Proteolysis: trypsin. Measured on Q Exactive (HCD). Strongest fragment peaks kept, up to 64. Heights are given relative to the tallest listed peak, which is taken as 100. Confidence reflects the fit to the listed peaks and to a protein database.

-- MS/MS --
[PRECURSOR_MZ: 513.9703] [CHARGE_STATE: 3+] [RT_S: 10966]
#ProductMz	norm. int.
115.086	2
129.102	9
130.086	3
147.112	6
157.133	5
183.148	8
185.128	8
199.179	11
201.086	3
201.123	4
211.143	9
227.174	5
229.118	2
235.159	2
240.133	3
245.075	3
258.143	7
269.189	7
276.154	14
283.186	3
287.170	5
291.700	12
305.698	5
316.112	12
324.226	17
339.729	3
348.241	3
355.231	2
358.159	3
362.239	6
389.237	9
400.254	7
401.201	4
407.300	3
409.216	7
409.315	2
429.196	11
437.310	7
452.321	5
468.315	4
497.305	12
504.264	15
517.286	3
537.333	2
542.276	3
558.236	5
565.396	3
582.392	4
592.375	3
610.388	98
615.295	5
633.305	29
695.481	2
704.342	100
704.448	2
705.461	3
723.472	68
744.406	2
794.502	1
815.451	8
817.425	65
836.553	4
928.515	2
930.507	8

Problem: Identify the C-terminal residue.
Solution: Lysine, K.

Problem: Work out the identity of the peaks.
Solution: 147.112 [y1 +K], 276.154 [y2 +E], 389.237 [y3 +I], 504.264 [y4 +D], 633.305 [y5 +E], 704.342 [y6 +A], 817.425 [y7 +I], 409.216 [y7++], 930.507 [y8 +I], 287.170 [b3 +TGK], 497.305 [b5 +PL], 610.388 [b6 +L], 305.698 [b6++], 723.472 [b7 +I], 362.239 [b7++], 836.553 [b8 +I], 129.102 [y1-H2O], 130.086 [y1-NH3], 258.143 [y2-H2O], 615.295 [y5-H2O], 592.375 [b6-H2O], 705.461 [b7-H2O], 582.392 [a6], 695.481 [a7], 157.133 [IA-CO internal], 183.148 [PL-CO internal], 185.128 [IA internal], 199.179 [LL-CO internal], 201.086 [AE internal], 201.123 [DI-CO internal], 211.143 [PL internal], 227.174 [LL internal], 229.118 [DI internal], 245.075 [ED internal], 316.112 [AED internal], 324.226 [PLL internal], 358.159 [EDI internal], 429.196 [IAED internal], 437.310 [PLLI internal], 452.321 [KPLL internal]

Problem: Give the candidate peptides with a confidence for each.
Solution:
  TGKPLLIIAEDIEK	99%

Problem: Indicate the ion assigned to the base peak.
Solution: The peak at m/z 704.342 is y6: the last 6 residues (AEDIEK), charge 1+.